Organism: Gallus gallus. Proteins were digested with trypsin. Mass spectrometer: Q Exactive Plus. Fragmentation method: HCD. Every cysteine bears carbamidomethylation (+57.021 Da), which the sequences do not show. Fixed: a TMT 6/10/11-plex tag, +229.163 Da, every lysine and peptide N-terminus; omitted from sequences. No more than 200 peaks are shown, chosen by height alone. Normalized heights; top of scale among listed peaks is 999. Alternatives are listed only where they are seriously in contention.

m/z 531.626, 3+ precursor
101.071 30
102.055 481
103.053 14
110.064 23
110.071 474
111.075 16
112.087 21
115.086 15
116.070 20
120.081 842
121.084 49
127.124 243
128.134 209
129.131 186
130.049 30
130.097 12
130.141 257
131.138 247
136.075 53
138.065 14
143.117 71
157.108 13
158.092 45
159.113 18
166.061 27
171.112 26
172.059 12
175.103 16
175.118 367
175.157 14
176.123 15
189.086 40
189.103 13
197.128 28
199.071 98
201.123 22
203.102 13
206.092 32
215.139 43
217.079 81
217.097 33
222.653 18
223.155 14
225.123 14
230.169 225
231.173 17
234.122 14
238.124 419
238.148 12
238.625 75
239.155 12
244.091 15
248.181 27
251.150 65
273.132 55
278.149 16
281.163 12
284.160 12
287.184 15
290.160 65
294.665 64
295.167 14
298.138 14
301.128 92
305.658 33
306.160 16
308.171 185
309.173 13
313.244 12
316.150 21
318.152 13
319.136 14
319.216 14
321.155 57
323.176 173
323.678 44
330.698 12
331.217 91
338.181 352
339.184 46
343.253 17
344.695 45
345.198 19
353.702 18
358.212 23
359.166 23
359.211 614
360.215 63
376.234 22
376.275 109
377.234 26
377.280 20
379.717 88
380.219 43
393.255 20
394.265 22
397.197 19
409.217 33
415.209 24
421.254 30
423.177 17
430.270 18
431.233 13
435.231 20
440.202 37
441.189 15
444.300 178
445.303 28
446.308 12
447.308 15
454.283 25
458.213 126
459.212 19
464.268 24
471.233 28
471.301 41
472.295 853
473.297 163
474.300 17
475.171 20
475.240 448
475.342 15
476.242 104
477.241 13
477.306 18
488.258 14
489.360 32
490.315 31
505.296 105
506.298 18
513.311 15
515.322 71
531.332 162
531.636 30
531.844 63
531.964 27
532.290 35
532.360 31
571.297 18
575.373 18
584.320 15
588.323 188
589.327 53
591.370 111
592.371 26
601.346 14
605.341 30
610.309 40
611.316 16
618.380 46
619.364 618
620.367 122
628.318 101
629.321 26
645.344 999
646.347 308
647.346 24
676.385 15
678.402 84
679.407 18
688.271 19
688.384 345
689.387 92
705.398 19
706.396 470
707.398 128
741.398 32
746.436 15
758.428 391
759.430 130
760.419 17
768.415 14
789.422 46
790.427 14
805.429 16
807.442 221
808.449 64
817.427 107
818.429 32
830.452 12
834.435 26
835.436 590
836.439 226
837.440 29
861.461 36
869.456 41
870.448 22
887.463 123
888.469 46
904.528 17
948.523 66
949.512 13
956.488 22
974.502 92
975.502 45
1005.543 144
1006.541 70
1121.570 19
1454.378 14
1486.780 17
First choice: EIFSELGLHYR
Match confidence: 99%
Other contenders: none
Molecular formula: C71[13C]4H114N17[15N]O20
Theoretical neutral mass: 1591.8561 Da
Bond coverage: 10 of 10
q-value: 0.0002
Taxon: Gallus gallus
Assigned peaks:
immonium E 102.06
immonium H 110.07
immonium H 13C 111.08
immonium R-NH3 112.09
immonium F 120.08
immonium F 13C 121.08
reporter 127.12
reporter 128.13
reporter 129.13
reporter 130.14
reporter 131.14
immonium Y 136.08
int LG-CO 143.12
y(1)-H2O 157.11
y(1)-NH3 158.09
int LG 171.11
y(1) 175.12
y(1) 13C 176.12
int SE-CO 189.09
int SE-H2O 199.07
int SE 217.08
int LH-CO 223.16
whole tag 230.17
whole tag 13C 231.17
y(3) 2+ 238.12
y(3) 2+ 13C 238.63
int LH 251.15
int HY-CO 273.13
y(4) 2+ 294.67
y(4) 2+ 13C 295.17
int HY 301.13
int GLH 308.17
int GLH 13C 309.17
y(2)-NH3 321.16
y(5) 2+ 323.18
y(5) 2+ 13C 323.68
a(1) 331.22
y(2) 338.18
y(2) 13C 339.18
b(1) 359.21
b(1) 13C 360.22
y(6) 2+ 379.72
y(6) 2+ 13C 380.22
int LGLH 421.25
y(7)-H2O 2+ 435.23
a(2) 444.30
a(2) 13C 445.30
a(2) 13C2 446.31
b(2)-H2O 454.28
y(3)-NH3 458.21
y(3)-NH3 13C 459.21
int GLHY 471.23
b(2) 472.30
b(2) 13C 473.30
b(2) 13C2 474.30
y(3) 475.24
y(3) 13C 476.24
y(3) 13C2 477.24
y(4)-NH3 571.30
y(4) 588.32
y(4) 13C 589.33
a(3) 591.37
a(3) 13C 592.37
b(3) 619.36
b(3) 13C 620.37
y(5)-NH3 628.32
y(5)-NH3 13C 629.32
y(5) 645.34
y(5) 13C 646.35
y(5) 13C2 647.35
a(4) 678.40
a(4) 13C 679.41
b(4)-H2O 688.38
b(4)-H2O 13C 689.39
b(4) 706.40
b(4) 13C 707.40
y(6)-NH3 741.40
y(6) 758.43
y(6) 13C 759.43
a(5) 807.44
a(5) 13C 808.45
b(5)-H2O 817.43
b(5)-H2O 13C 818.43
b(5) 835.44
b(5) 13C 836.44
b(5) 13C2 837.44
y(7)-H2O 869.46
y(7)-NH3 870.45
y(7) 887.46
y(7) 13C 888.47
b(6) 948.52
y(8)-H2O 956.49
y(8) 974.50
y(8) 13C 975.50
b(7) 1005.54
b(7) 13C 1006.54
y(9) 1121.57